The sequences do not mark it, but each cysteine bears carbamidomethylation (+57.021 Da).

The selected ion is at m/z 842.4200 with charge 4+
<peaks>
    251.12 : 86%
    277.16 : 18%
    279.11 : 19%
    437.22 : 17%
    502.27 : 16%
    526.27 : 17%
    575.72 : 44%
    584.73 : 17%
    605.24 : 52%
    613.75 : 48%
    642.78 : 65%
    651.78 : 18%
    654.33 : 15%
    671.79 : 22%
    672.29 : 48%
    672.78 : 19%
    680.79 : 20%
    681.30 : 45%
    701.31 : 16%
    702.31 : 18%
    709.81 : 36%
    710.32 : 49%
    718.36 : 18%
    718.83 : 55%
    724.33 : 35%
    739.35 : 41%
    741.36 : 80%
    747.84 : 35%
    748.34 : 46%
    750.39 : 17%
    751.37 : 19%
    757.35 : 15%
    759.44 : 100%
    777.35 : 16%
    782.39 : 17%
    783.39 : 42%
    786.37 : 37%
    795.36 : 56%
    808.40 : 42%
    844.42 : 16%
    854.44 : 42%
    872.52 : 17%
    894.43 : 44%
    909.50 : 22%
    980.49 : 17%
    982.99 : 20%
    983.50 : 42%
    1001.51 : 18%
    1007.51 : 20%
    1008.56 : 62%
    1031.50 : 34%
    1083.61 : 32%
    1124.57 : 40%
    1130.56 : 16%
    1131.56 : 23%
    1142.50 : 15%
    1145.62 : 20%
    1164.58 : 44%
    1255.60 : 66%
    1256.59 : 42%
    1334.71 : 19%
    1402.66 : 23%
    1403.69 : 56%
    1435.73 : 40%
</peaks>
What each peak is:
  251.12 a2
  741.36 y7
  1164.58 y10
  808.40 y22^3+
  1256.59 b11-H2O
  854.44 y8
  983.50 y9-H2O
  1435.73 y13
  724.33 y7-NH3
  1402.66 b12
  982.99 y18^2+
  279.11 b2
  1334.71 y12
  1001.51 y9
  718.36 y13^2+
  526.27 y4
  750.39 b6
  654.33 y6
Leading candidate: MFTTIRPPNESQPFDGITGLYFLSGAVHDR (0.90)
Formula: C152H228N40O45S
Bond coverage: 12 of 29
Species: Homo sapiens

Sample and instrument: The sample originates from Homo sapiens. Acquired with HCD fragmentation.